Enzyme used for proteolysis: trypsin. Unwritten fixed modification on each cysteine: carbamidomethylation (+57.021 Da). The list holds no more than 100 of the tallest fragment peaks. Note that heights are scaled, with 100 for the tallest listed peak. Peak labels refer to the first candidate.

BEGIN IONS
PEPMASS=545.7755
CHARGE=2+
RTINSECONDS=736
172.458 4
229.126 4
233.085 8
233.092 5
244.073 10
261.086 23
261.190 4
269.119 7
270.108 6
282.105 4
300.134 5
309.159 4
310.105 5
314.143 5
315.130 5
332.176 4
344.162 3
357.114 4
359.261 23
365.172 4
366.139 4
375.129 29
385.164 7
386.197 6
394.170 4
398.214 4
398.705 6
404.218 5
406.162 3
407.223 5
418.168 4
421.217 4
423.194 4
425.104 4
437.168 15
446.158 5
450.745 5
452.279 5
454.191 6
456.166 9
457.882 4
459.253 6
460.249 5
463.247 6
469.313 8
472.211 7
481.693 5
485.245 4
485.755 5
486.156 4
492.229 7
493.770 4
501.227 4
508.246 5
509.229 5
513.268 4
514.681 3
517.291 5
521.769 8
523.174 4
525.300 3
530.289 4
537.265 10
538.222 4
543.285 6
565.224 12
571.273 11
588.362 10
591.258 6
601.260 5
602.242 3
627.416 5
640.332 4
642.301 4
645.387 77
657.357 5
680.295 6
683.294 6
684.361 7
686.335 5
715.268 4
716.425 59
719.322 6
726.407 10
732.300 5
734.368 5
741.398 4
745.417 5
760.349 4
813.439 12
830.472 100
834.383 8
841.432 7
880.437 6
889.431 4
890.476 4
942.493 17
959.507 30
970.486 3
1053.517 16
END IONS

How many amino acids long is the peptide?
Its length is 10 residues.

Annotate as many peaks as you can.
233.092 = a(2) | 261.086 = b(2) | 315.130 = internal-ENA | 357.114 = b(3)-18 | 359.261 = y(3) | 375.129 = b(3) | 386.197 = internal-GTQV | 407.223 = y(8)-17^2+ | 418.168 = a(4) | 446.158 = b(4) | 486.156 = b(5)-17 | 537.265 = parent-17^2+ | 588.362 = y(5) | 645.387 = y(6) | 715.268 = b(7)-17 | 716.425 = y(7) | 732.300 = b(7) | 813.439 = y(8)-17 | 830.472 = y(8) | 942.493 = y(9)-17 | 959.507 = y(9)

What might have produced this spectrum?
MENAGTQVLK (firm)

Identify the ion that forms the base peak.
What appears at m/z 830.472 is y(8), namely the last 8 residues (NAGTQVLK), charge 1+.

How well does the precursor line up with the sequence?
The m/z should be 545.7817 in theory, so the error is -11.4 ppm.